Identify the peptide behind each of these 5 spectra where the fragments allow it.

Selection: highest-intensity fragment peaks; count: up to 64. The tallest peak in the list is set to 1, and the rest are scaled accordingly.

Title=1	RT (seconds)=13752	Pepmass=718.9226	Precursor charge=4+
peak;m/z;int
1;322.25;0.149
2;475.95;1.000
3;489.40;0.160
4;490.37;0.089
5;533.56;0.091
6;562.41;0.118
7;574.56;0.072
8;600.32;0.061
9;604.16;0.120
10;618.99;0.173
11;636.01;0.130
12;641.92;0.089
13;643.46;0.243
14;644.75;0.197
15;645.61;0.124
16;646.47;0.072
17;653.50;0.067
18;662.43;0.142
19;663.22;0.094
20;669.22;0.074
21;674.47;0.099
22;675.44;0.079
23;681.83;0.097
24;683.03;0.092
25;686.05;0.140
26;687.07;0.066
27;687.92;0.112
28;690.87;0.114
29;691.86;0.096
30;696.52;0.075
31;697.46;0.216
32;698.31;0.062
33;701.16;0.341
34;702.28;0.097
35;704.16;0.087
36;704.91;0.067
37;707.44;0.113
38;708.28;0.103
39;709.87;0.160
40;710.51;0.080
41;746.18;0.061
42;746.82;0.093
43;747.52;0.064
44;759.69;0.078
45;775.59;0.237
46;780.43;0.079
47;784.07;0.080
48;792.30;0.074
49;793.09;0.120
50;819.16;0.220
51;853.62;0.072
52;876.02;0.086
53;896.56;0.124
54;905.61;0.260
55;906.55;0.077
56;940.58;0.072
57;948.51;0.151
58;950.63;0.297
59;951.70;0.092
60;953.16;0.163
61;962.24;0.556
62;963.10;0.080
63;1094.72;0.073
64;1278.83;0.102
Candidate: (tmt)-QILLGPNTGLSGGM(ox)PGALPPLPGK(tmt)I, probability 90%
Modifications: a TMT 6/10/11-plex tag on the N-terminus, oxidation on M14 and a TMT 6/10/11-plex tag on K24 | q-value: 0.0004 | Order taken from the database: Q1-L4, G5-L10, G13-M14, P15-A17, P20-L21, P22-G23, K24-I25
Ions assigned: 489.40 = y_2+; 643.46 = y_4+; 322.25 = y_4++; 853.62 = y_6+; 950.63 = y_7+; 475.95 = y_7++; 746.82 = y_13++; 775.59 = y_14++; 819.16 = y_15++; 697.46 = b_4+; 690.87 = b_12++; 793.09 = b_14++; 905.61 = b_17++; 962.24 = b_18++; 948.51 = b_7-NH3+; 784.07 = b_14-H2O++; 896.56 = b_17-H2O++; 953.16 = b_18-H2O++; 698.31 = b_4+ isotope; 951.70 = y_7+ isotope

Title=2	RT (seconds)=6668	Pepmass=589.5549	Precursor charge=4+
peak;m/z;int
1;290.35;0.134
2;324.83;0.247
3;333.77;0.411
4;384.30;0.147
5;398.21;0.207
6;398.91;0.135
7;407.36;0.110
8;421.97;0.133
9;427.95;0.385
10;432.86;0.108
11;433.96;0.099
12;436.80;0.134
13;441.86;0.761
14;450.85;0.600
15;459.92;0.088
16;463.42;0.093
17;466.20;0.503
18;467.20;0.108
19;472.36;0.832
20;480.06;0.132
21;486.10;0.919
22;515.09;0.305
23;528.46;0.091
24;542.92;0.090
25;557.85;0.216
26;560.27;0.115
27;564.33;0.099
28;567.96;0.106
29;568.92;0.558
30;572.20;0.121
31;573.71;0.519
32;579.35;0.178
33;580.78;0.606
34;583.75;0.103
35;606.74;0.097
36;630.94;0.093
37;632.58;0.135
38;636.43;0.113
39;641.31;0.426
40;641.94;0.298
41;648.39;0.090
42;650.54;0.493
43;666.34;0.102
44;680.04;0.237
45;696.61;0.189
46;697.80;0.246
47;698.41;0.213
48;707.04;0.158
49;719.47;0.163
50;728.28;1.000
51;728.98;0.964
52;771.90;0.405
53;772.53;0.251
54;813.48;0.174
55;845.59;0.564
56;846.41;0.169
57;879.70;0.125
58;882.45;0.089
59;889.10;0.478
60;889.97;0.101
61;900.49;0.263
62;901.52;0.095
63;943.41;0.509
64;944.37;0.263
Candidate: (tmt)-VHLSFSPSQSLPASQTHM(ox)R, probability 99%
Modifications: a TMT 6/10/11-plex tag on the N-terminus and oxidation on M18 | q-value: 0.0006 | Order taken from the database: V1-H2, P12-Q15, T16-R19
Ions assigned: 560.27 = y_4+; 943.41 = y_8+; 472.36 = y_8++; 572.20 = y_10++; 636.43 = y_11++; 680.04 = y_12++; 728.28 = y_13++; 486.10 = y_13+++; 771.90 = y_14++; 515.09 = y_14+++; 845.59 = y_15++; 889.10 = y_16++; 466.20 = b_2+; 579.35 = b_3+; 290.35 = b_3++; 666.34 = b_4+; 333.77 = b_4++; 813.48 = b_5+; 407.36 = b_5++; 900.49 = b_6+; 450.85 = b_6++; 542.92 = b_8++; 606.74 = b_9++; 650.54 = b_10++; 707.04 = b_11++; 648.39 = b_4-H2O+; 882.45 = b_6-H2O+; 467.20 = b_2+ isotope; 901.52 = b_6+ isotope; 944.37 = y_8+ isotope

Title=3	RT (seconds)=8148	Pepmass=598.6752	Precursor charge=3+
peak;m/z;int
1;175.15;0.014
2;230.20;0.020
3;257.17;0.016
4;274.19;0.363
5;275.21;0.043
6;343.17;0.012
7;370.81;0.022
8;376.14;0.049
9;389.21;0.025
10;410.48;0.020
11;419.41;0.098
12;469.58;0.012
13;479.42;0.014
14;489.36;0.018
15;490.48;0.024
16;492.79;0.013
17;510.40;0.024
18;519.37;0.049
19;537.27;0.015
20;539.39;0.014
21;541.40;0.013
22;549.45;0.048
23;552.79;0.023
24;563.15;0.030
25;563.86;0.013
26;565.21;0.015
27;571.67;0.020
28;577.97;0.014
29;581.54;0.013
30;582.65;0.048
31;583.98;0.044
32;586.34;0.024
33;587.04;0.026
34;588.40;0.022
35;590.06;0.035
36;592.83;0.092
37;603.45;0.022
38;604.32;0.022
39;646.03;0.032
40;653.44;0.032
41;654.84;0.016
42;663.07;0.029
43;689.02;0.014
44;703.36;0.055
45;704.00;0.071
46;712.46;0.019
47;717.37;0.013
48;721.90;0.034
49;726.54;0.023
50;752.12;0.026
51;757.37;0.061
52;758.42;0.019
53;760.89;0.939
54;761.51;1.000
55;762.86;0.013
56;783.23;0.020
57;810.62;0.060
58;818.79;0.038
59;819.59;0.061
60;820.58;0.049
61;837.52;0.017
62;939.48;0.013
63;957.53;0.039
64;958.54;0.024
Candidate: (tmt)-LFNLSK(tmt)EDDVR, probability 98%
Modifications: a TMT 6/10/11-plex tag on the N-terminus and a TMT 6/10/11-plex tag on K6 | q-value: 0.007 | Order taken from the database: L4-E7
Ions assigned: 274.19 = y_2+; 389.21 = y_3+; 726.54 = y_10++; 490.48 = b_2+; 604.32 = b_3+; 646.03 = b_7++; 703.36 = b_8++; 760.89 = b_9++; 810.62 = b_10++; 586.34 = b_3-H2O+; 592.83 = p-H2O+++

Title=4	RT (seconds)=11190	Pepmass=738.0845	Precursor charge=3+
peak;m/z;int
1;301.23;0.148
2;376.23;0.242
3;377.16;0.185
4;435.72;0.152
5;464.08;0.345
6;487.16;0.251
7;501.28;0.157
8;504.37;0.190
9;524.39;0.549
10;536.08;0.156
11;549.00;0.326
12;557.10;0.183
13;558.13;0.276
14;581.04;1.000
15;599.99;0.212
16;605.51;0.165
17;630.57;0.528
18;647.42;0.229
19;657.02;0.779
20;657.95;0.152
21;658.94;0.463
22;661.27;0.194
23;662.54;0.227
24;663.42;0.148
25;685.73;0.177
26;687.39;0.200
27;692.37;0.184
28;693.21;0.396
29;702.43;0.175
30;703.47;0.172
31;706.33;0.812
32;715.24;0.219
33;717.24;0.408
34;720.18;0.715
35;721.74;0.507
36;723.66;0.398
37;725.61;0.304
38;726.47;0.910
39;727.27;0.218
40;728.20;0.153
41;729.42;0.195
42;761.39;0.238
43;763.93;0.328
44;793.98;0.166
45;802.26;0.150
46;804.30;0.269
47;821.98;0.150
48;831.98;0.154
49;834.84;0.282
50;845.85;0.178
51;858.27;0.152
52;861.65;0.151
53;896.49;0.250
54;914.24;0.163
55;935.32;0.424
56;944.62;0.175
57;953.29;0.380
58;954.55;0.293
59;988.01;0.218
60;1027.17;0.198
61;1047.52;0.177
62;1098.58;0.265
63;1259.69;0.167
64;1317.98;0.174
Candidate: (tmt)-FTGINTAILVGGM(ox)STQK(tmt), probability 95%
Modifications: a TMT 6/10/11-plex tag on the N-terminus, oxidation on M13 and a TMT 6/10/11-plex tag on K17 | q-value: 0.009 | Order taken from the database: F1-I8
Ions assigned: 376.23 = y_1+; 504.37 = y_2+; 605.51 = y_3+; 692.37 = y_4+; 896.49 = y_6+; 953.29 = y_7+; 1047.52 = b_8+; 524.39 = b_8++; 581.04 = b_9++; 1259.69 = b_10+; 630.57 = b_10++; 658.94 = b_11++; 687.39 = b_12++; 761.39 = b_13++; 804.30 = b_14++

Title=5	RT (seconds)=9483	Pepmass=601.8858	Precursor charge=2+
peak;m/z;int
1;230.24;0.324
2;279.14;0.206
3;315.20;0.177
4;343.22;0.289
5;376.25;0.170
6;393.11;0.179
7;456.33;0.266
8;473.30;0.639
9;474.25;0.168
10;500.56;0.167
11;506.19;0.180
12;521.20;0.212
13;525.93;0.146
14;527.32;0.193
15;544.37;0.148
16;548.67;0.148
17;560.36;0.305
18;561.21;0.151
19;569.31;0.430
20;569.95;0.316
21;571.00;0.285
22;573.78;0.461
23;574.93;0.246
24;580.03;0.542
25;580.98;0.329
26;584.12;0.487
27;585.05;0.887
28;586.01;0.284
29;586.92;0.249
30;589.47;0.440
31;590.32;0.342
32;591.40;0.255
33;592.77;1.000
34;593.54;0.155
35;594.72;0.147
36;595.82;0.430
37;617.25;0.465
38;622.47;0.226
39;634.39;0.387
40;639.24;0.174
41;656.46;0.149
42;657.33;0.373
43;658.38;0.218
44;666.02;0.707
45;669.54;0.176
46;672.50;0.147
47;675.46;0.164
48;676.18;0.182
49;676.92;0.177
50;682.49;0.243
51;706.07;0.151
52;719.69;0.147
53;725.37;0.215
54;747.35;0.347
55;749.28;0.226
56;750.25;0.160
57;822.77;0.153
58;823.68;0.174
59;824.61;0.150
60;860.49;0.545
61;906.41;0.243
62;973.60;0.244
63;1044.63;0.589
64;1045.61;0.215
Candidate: (tmt)-LLIIGTTSR, probability 55%
Ions assigned: 521.20 = y_5+; 634.39 = y_6+; 747.35 = y_7+; 860.49 = y_8+; 343.22 = b_1+; 456.33 = b_2+; 569.31 = b_3+; 682.49 = b_4+; 315.20 = a_1+; 592.77 = p-H2O++

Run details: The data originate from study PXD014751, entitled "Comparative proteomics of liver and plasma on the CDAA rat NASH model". The sample comes from Rattus norvegicus. Protein cleavage by trypsin. Fragmentation: CID; instrument: Orbitrap Fusion Lumos. Expect fragment mass errors of up to 0.5 m/z.